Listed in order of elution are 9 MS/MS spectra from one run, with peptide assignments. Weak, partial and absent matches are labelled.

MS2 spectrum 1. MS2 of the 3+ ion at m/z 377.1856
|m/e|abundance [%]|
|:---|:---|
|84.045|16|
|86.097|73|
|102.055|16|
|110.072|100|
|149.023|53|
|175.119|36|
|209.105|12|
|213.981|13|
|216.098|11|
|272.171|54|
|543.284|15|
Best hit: TNVAHDM(ox)LGR, tentative, 60%
Assignments: 86.10 -> imm. L/I, 110.07 -> imm. H, 175.12 -> y1, 209.11 -> internal AH, 216.10 -> b2, 543.28 -> y5-CH4SO

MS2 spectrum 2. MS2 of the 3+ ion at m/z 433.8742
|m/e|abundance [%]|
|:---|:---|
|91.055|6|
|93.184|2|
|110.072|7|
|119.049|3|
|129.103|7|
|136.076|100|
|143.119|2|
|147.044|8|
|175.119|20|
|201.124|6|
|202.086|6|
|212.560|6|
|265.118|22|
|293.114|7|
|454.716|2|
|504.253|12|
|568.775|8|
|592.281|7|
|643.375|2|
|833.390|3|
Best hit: YEVNNAYRDR, good, 90%
Assignments: 136.08 -> imm. Y, 175.12 -> y1, 265.12 -> a2, 293.11 -> b2, 454.72 -> y7(2+), 504.25 -> y8(2+), 568.78 -> y9(2+), 592.28 -> y4-NH3

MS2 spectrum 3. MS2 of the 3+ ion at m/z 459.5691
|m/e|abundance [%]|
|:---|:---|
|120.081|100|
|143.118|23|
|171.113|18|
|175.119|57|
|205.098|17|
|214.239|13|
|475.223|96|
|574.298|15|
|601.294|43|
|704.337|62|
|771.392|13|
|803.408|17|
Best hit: VAFRDDVVGQDR, good, 90%
Assignments: 120.08 -> imm. F, 143.12 -> a2, 171.11 -> b2, 175.12 -> y1, 475.22 -> y4, 574.30 -> y5, 704.34 -> b6, 803.41 -> b7

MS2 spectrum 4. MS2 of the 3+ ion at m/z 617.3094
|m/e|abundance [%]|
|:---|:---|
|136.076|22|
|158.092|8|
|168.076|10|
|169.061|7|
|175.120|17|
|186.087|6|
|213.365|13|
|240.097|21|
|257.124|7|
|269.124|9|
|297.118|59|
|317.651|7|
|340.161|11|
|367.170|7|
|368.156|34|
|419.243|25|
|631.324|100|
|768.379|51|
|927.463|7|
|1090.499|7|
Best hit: QGAGAVYLNAHHPDIMR, good, 90%
Assignments: 136.08 -> imm. Y, 158.09 -> a2, 168.08 -> b2-H2O, 169.06 -> b2-NH3, 175.12 -> y1, 186.09 -> b2, 240.10 -> b3-NH3, 257.12 -> b3, 297.12 -> b4-NH3, 367.17 -> b5-H2O, 368.16 -> b5-NH3, 419.24 -> y3, 631.32 -> y5, 768.38 -> y6, 927.46 -> b10-H2O

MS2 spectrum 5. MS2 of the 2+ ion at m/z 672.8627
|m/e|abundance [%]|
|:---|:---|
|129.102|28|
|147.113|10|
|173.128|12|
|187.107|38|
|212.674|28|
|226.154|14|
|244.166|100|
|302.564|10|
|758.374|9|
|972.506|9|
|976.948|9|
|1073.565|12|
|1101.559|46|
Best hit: (pyro)-QRVVEYITEPK, good, 90%
Assignments: 129.10 -> y1-H2O, 147.11 -> y1, 226.15 -> y2-H2O, 244.17 -> y2, 972.51 -> b8, 1073.57 -> a9, 1101.56 -> b9

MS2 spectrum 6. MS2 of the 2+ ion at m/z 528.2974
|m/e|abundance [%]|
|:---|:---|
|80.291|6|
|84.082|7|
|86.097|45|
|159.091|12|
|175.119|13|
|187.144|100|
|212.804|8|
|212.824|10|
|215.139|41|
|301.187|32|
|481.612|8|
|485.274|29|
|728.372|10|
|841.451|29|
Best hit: TIIGWPSPGK, good, 90%
Assignments: 84.08 -> imm. K-NH3, 86.10 -> imm. L/I, 159.09 -> imm. W, 187.14 -> a2, 215.14 -> b2, 301.19 -> y3, 485.27 -> y5, 728.37 -> y7, 841.45 -> y8

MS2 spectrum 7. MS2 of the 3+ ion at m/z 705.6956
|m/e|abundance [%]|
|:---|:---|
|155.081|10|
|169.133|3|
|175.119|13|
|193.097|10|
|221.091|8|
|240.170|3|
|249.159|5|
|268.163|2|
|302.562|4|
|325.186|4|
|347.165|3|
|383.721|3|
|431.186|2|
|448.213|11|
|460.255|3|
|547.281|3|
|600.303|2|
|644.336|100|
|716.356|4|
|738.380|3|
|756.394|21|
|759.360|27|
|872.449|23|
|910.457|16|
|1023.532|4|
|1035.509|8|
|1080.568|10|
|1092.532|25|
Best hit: VGVKEDQPGLGYLDPVTGDR, firm, 99%
Assignments: 155.08 -> internal PG, 175.12 -> y1, 193.10 -> internal GY-CO, 221.09 -> internal GY, 268.16 -> internal PGL, 325.19 -> internal PGLG, 347.17 -> y3, 431.19 -> y4-NH3, 448.21 -> y4, 547.28 -> y5, 644.34 -> y6, 738.38 -> b7-H2O, 756.39 -> b7, 759.36 -> y7, 872.45 -> y8, 910.46 -> b9, 1023.53 -> b10, 1035.51 -> y9, 1080.57 -> b11, 1092.53 -> y10

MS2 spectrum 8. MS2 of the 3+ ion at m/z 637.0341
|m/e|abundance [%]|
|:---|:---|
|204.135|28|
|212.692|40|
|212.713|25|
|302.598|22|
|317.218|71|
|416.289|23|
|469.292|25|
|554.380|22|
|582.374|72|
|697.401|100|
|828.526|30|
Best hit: RALAGLDQQQALEVVLGK, good, 90%
Assignments: 204.14 -> y2, 317.22 -> y3, 416.29 -> y4, 469.29 -> b5, 554.38 -> a6, 582.37 -> b6, 697.40 -> b7, 828.53 -> y8

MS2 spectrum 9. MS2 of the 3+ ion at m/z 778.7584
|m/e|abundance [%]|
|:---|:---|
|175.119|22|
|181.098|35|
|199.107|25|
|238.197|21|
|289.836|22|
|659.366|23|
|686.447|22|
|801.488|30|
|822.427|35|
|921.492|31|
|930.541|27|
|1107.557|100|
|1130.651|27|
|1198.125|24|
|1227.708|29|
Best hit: RFQQVYVGEPTVEDTIAILR, good, 90%
Assignments: 175.12 -> y1, 181.10 -> internal PT-H2O, 199.11 -> internal PT, 659.37 -> b5, 686.45 -> y6, 801.49 -> y7, 822.43 -> b6, 921.49 -> b7, 930.54 -> y8, 1107.56 -> b9, 1130.65 -> y10, 1227.71 -> y11

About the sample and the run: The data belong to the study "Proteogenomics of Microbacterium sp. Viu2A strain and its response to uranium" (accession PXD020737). Species: Microbacterium sp. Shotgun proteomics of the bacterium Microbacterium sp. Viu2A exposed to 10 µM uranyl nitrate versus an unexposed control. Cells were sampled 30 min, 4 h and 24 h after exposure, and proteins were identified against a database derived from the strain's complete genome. Proteins separated briefly by SDS-PAGE, excised as polyacrylamide bands, trypsin-digested; peptides analysed by nanoLC-MS/MS on a Q Exactive HF with a 180-min gradient. The peptides come from proteins digested with trypsin. Mass spectrometer used: Q Exactive HF.